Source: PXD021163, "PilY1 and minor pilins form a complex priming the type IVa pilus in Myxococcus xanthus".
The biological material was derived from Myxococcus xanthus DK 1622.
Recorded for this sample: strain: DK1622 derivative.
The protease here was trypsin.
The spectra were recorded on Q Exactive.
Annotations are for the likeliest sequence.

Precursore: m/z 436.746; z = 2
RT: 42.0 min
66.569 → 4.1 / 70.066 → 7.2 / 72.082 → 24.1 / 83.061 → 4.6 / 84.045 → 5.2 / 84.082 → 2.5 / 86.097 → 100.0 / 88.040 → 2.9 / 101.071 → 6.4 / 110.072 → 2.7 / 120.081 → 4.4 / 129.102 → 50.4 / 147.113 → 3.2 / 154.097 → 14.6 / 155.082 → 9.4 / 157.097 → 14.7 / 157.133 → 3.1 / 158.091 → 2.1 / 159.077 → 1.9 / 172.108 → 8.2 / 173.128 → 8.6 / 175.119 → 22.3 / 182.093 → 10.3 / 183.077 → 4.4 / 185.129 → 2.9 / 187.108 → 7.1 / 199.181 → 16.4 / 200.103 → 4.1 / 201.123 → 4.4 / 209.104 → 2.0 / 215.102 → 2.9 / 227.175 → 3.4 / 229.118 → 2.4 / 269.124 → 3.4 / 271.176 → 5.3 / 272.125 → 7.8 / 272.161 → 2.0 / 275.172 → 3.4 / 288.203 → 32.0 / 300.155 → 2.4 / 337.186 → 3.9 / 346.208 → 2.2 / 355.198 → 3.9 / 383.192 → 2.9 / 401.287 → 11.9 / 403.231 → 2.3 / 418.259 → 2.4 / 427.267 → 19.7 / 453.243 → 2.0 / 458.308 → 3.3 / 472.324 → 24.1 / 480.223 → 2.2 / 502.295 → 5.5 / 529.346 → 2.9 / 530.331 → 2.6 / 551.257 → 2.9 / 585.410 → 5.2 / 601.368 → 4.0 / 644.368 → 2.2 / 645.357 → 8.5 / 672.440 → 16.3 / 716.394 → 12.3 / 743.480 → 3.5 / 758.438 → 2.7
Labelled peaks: 72.082 (imm. V), 86.097 (imm. L/I), 88.040 (imm. D), 129.102 (a2+), 157.097 (b2+), 158.091 (y1-NH3+), 175.119 (y1+), 187.108 (internal VD-CO), 201.123 (internal DL-CO), 215.102 (internal VD), 229.118 (internal DL), 271.176 (y2-NH3+), 272.125 (b3+), 288.203 (y2+), 403.231 (y3+), 502.295 (y4+), 601.368 (y5+), 716.394 (y6+)
Peptide matches:
* GVDVVDLR (prob. 99%)
Mods: none; Bond coverage: 6 of 7; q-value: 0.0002; Organism: Myxococcus xanthus; Measured neutral mass: 871.477 Da; Residues whose order the peaks leave open: G1-V2
Another precursor seems to contribute: QASLAIIR [z=2] - 200.103 (b2+), 401.287 (y3+), 472.324 (y4+), 585.410 (y5+), 672.440 (y6+), 743.480 (y7+)